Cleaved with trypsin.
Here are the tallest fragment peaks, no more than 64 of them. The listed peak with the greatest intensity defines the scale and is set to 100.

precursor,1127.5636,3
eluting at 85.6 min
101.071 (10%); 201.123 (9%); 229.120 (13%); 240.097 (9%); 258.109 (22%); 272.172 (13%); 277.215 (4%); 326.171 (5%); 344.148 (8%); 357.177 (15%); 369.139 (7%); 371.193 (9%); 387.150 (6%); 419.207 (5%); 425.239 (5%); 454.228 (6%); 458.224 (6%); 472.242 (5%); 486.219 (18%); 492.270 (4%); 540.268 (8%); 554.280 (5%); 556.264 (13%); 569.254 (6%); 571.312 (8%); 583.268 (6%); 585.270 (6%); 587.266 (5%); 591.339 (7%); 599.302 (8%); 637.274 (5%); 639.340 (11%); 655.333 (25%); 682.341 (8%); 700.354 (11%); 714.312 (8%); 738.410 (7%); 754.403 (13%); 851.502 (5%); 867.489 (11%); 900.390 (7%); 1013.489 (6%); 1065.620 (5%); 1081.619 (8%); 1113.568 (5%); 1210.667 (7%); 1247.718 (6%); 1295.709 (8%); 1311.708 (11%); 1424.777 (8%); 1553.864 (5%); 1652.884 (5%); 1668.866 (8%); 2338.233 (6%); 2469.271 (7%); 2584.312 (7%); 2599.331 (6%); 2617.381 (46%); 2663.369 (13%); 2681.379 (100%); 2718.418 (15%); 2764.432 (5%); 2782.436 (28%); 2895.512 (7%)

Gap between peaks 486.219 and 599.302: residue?
A residue mass of 113.084, that of leucine or isoleucine (L/I), matches the observed gap of 113.083.

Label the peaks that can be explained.
y2 (272.172) | y3 (419.207) | y4 (556.264) | y5 (655.333) | y6 (754.403) | y7 (867.489) | y9 (1081.619) | y10 (1210.667) | y11 (1311.708) | y12 (1424.777) | y13 (1553.864) | y14 (1668.866) | y19 (2338.233) | y20 (2469.271) | y21 (2584.312) | y22 (2681.379) | y24 (2895.512) | b2 (229.120) | b3 (357.177) | b4 (486.219) | b5 (599.302) | b6 (700.354) | y4-CH4SO (492.270) | y5-CH4SO (591.339) | y11-CH4SO (1247.718) | y22-H2O (2663.369) | b6-H2O (682.341) | a2 (201.123) | a4 (458.224) | a5 (571.312) | int(EQ-H2O) (240.097) | int(EQ) (258.109) | int(EQE-H2O) (369.139) | int(QEL) (371.193) | int(EQE) (387.150) | int(QELT) (472.242) | int(PDMLQ) (585.270) | int(PDMLQE) (714.312) | imm(Q) (101.071)

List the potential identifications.
VEQELTPDMLQEWLDELTETLLVVHM[Oxidation]PR
Conf.: high, 99%